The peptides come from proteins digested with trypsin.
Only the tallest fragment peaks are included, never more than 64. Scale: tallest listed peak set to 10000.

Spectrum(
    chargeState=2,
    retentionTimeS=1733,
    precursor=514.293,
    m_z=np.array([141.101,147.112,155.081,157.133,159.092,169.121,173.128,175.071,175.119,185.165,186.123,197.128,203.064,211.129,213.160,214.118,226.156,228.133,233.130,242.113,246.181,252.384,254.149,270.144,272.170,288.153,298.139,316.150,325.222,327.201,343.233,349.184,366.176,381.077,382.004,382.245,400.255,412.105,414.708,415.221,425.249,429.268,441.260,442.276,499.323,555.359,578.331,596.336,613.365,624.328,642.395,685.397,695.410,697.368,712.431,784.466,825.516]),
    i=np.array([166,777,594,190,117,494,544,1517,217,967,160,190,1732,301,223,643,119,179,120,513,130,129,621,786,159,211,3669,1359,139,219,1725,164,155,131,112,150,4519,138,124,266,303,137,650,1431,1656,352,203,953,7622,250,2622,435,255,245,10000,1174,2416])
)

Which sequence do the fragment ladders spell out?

From precursor m/z 514.293 and charge 2+, the neutral mass comes to 1026.571 Da.

y-ion series, C-terminus onward, starting at 19.018 (water plus a proton):
y1 147.112: +128.094 = K
y2 246.181: +99.069 = V
y3 343.233: +97.052 = P
y4 400.255: +57.022 = G
y5 499.323: +99.068 = V
y6 613.365: +114.042 = N
y7 712.431: +99.066 = V
y8 825.516: +113.085 = L/I
What is left from the last y ion to MH+: 202.06 = maybe A + M, or C + V, or D + S; order not shown

The b series is read from the N-terminus and starts from a proton (1.007):
b2 203.064: +202.057 = maybe D + S; order not shown
b3 316.150: +113.086 = L/I
b4 415.221: +99.071 = V

From these steps alone: [gap 202.057]LVNVGPVK. L = Leu or Ile.

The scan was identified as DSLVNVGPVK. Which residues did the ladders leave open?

202.057 = DS (calculated 202.059)
Its calculated mass is 1026.571 Da, and the precursor gives 1026.571.

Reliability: confident
Interpreted peaks: 147.112 [y1], 155.081 [int. GP], 175.071 [a2], 185.165 [int. LV-CO], 186.123 [int. VN-CO], 197.128 [int. PV], 203.064 [b2], 213.160 [int. LV], 214.118 [int. VN], 246.181 [y2], 254.149 [int. VGP], 288.153 [a3], 298.139 [b3-H2O], 316.150 [b3], 325.222 [y3-H2O], 327.201 [int. LVN], 343.233 [y3], 382.245 [y4-H2O], 400.255 [y4], 415.221 [b4], 499.323 [y5], 596.336 [y6-NH3], 613.365 [y6], 695.410 [y7-NH3], 712.431 [y7], 825.516 [y8]